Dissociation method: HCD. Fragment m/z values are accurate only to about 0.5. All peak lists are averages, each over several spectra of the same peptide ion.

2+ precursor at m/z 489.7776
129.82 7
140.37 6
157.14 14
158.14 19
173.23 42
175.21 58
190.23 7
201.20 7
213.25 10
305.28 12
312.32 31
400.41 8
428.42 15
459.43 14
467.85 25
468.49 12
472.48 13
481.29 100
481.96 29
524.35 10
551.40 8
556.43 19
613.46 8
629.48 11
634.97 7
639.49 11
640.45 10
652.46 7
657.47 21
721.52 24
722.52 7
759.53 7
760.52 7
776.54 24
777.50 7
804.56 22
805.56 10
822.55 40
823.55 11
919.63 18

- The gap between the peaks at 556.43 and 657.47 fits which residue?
  Gap of 101.04 observed, consistent with residue mass 101.05 for threonine (T).

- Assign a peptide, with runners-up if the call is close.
  RTGIQTFR
Match confidence: 99%

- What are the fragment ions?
  175.21 y1
822.55 y7
776.54 a7
721.52 y6
804.56 b7
657.47 b6
556.43 b5
158.14 y1-NH3
428.42 b4
157.14 y1-H2O
305.28 y2-NH3
629.48 a6
639.49 b6-H2O
823.55 y7 isotope
551.40 y4
400.41 a4
722.52 y6 isotope

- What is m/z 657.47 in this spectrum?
  What appears at m/z 657.47 is b6, namely the first 6 residues (RTGIQT), charge 1+.

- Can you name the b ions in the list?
  b4, b5, b6 and b7.